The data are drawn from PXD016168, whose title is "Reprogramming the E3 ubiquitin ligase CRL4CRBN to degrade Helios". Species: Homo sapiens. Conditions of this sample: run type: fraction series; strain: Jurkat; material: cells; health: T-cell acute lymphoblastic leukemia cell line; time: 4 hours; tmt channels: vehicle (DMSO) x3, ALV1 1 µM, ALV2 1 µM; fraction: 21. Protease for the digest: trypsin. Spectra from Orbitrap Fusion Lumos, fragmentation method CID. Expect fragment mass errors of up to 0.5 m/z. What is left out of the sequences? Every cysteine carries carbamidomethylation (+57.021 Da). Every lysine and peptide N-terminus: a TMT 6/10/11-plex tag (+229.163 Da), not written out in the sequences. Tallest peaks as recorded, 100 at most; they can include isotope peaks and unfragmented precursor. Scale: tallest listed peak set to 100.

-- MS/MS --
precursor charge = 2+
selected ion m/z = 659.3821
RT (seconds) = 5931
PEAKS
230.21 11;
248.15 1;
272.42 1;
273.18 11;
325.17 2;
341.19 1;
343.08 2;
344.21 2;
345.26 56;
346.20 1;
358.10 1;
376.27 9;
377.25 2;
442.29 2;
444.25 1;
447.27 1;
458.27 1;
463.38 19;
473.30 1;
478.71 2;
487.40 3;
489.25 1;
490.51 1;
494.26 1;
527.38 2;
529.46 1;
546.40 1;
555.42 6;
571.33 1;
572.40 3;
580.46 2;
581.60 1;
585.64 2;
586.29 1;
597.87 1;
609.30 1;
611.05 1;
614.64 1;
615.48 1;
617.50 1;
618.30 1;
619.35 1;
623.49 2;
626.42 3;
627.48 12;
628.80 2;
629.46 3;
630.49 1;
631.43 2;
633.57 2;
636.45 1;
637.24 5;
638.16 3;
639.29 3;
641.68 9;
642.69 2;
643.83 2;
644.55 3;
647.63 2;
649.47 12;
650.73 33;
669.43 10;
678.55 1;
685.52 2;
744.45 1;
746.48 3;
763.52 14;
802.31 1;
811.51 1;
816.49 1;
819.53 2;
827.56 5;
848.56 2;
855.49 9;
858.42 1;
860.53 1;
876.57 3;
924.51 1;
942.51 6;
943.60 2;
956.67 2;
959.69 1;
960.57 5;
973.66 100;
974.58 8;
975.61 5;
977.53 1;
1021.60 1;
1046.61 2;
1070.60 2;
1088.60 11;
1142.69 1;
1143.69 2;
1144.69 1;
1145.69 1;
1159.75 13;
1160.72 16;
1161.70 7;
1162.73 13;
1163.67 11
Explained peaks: [(376.27, "y1"), (463.38, "y2"), (649.47, "y3"), (763.52, "y4"), (876.57, "y5"), (973.66, "y6"), (487.40, "y6^2"), (345.26, "b1"), (555.42, "b3"), (669.43, "b4"), (855.49, "b5"), (942.51, "b6"), (746.48, "y4-NH3"), (527.38, "a3"), (827.56, "a5"), (650.73, "p-H2O^2"), (377.25, "y1+i"), (943.60, "b6+i"), (974.58, "y6+i")]
Proposed peptide: DPLNWSK, 0.99
Modifications: only the fixed ones
Precursor error: +0.2 ppm
Bond coverage: 6 of 6
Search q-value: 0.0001
From protein: Elongator complex protein 5 (ELP5, Q8TE02)
Location: 72-78
Species: Homo sapiens
Neutral mass: 1316.750 Da